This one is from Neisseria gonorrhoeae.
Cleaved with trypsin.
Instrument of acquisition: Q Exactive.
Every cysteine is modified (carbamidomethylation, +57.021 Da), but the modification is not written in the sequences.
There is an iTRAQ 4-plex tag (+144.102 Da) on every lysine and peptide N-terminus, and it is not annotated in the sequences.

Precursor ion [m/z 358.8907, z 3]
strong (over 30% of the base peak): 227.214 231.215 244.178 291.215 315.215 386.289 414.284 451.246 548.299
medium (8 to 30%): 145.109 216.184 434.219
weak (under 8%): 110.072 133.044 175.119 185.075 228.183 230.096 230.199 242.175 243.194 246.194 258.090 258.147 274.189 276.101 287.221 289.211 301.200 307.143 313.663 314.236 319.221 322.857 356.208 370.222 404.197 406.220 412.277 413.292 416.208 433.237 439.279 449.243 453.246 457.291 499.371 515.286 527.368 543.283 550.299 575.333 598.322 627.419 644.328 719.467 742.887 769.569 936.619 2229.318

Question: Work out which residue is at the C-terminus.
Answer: It is lysine (K).

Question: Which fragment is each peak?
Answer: 133.044 = imm(C(cam)), 145.109 = whole tag, 216.184 = a1+, 230.096 = internal-PC-CO, 244.178 = b1+, 258.090 = internal-PC, 274.189 = y1-NH3+, 287.221 = a2+, 291.215 = y1+, 315.215 = b2+, 386.289 = a3+, 414.284 = b3+, 433.237 = y2-H2O+, 434.219 = y2-NH3+, 451.246 = y2+, 499.371 = a4+, 527.368 = b4+, 548.299 = y3+

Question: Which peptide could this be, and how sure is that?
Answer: VAVLPCK
Certainty: very high